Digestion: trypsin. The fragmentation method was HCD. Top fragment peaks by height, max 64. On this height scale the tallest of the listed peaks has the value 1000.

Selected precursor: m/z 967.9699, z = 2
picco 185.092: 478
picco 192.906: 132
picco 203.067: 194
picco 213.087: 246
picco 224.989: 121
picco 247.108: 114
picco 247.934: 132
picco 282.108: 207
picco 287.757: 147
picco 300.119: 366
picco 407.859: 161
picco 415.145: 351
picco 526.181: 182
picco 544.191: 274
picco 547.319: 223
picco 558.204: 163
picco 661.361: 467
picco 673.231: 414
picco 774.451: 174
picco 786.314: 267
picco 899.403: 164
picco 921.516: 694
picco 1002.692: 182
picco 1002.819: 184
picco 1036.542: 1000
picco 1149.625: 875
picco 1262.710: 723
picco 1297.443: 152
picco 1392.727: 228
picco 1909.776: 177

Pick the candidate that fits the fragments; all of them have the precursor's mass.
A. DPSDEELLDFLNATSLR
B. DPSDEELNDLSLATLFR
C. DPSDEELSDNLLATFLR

A; DPSDEELLDFLNATSLR. Counting the matched b and y ions gives 14 for A, 8 for B and 8 for C.

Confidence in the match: 0.99
Fragment assignments:
a2 185.09
internal-SD 203.07
b2 213.09
b3-H2O 282.11
b3 300.12
b4 415.15
b5-H2O 526.18
b5 544.19
y5 547.32
internal-PSDEE 558.20
y6 661.36
b6 673.23
y7 774.45
b7 786.31
b8 899.40
y8 921.52
y9 1036.54
y10 1149.63
y11 1262.71